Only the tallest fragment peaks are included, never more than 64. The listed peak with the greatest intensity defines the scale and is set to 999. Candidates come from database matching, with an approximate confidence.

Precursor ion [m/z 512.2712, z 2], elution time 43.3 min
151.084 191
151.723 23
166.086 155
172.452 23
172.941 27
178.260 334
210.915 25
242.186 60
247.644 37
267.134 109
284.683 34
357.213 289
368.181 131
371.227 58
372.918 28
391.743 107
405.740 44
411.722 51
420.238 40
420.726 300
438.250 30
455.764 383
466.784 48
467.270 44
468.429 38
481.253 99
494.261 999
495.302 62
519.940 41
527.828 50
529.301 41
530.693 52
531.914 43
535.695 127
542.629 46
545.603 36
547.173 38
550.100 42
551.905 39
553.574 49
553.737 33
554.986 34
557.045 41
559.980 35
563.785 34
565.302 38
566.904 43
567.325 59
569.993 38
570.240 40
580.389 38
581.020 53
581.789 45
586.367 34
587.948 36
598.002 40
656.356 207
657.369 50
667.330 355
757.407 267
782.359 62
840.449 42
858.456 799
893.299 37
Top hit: KLDPTTTTF 0.99
Mods: none; Chemical formula: C46H74N10O16; Calculated mass: 1022.5284 Da; Mass error: -0.6 ppm; Bond coverage: 5 of 8; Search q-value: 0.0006
Fragment annotation:
151.084 191 unassigned
151.723 23 unassigned
166.086 155 y_1
172.452 23 unassigned
172.941 27 unassigned
178.260 334 unassigned
210.915 25 unassigned
242.186 60 b_2
247.644 37 unassigned
267.134 109 y_2
284.683 34 unassigned
357.213 289 b_3
368.181 131 y_3
371.227 58 unassigned
372.918 28 unassigned
391.743 107 unassigned
405.740 44 unassigned
411.722 51 unassigned
420.238 40 unassigned
420.726 300 b_8-H2O++
438.250 30 unassigned
455.764 383 unassigned
466.784 48 unassigned
467.270 44 unassigned
468.429 38 unassigned
481.253 99 unassigned
494.261 999 unassigned
495.302 62 unassigned
519.940 41 unassigned
527.828 50 unassigned
529.301 41 unassigned
530.693 52 unassigned
531.914 43 unassigned
535.695 127 unassigned
542.629 46 unassigned
545.603 36 unassigned
547.173 38 unassigned
550.100 42 unassigned
551.905 39 unassigned
553.574 49 unassigned
553.737 33 unassigned
554.986 34 unassigned
557.045 41 unassigned
559.980 35 unassigned
563.785 34 unassigned
565.302 38 unassigned
566.904 43 unassigned
567.325 59 unassigned
569.993 38 unassigned
570.240 40 unassigned
580.389 38 unassigned
581.020 53 unassigned
581.789 45 unassigned
586.367 34 unassigned
587.948 36 unassigned
598.002 40 unassigned
656.356 207 b_6
657.369 50 unassigned
667.330 355 y_6
757.407 267 b_7
782.359 62 y_7
840.449 42 b_8-H2O
858.456 799 b_8
893.299 37 unassigned

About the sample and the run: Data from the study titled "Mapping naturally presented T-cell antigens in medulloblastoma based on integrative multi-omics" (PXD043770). The biological material was derived from Homo sapiens. Sample details: material: brain tumor tissue; clinical group: medulloblastoma; extract: HLA class I immunoprecipitation (W6/32). The workflow contained no protease digestion step. The instrument was Orbitrap Fusion Lumos, and the fragmentation method was CID.